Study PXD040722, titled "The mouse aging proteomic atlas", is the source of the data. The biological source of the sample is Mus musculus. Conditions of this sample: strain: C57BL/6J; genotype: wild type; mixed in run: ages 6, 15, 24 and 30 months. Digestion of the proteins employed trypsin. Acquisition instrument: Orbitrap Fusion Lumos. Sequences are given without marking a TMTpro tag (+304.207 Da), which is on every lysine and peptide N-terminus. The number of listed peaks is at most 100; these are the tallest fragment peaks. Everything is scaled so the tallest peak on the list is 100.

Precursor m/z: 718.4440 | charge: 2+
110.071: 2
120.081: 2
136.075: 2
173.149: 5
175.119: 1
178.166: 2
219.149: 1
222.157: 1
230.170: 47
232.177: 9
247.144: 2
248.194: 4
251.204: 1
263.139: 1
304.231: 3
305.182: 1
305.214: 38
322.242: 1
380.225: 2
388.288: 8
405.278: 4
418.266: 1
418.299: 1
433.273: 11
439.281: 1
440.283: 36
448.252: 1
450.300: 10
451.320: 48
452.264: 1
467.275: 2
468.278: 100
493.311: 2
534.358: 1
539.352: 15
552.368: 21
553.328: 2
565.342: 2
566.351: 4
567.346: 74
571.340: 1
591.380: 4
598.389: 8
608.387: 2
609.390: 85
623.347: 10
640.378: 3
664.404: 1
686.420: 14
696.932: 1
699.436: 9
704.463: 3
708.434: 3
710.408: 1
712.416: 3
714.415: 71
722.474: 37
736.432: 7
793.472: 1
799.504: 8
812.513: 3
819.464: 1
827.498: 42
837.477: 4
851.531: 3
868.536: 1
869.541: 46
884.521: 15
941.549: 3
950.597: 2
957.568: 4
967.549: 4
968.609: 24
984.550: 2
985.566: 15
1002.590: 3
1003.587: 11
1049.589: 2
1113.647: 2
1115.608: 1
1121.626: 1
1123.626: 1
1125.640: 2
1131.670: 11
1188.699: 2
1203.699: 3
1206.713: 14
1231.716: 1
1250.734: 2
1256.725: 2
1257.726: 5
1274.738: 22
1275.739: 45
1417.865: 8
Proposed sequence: YVFLGTK (0.99)
PTMs: only the fixed ones; Mass error: +0.2 ppm; Matched intensity: 68%; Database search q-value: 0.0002; Protein: Meprin A subunit alpha (Mep1a, P28825); Position in protein: 402-408; Observed mass: 1434.873 Da; Order not shown by the fragments: none
Peak labels: 120.081 = Imm-F, 136.075 = Imm-Y, 219.149 = internal-VF-CO, 247.144 = internal-VF, 305.214 = whole tag, 440.283 = a(1), 451.320 = y(1), 468.278 = b(1), 534.358 = y(2)-H2O, 539.352 = a(2), 552.368 = y(2), 567.346 = b(2), 591.380 = y(3)-H2O, 609.390 = y(3), 686.420 = a(3), 704.463 = y(4)-H2O, 714.415 = b(3), 722.474 = y(4), 799.504 = a(4), 827.498 = b(4), 851.531 = y(5)-H2O, 869.541 = y(5), 884.521 = b(5), 950.597 = y(6)-H2O, 957.568 = a(6), 967.549 = b(6)-H2O, 968.609 = y(6), 985.566 = b(6)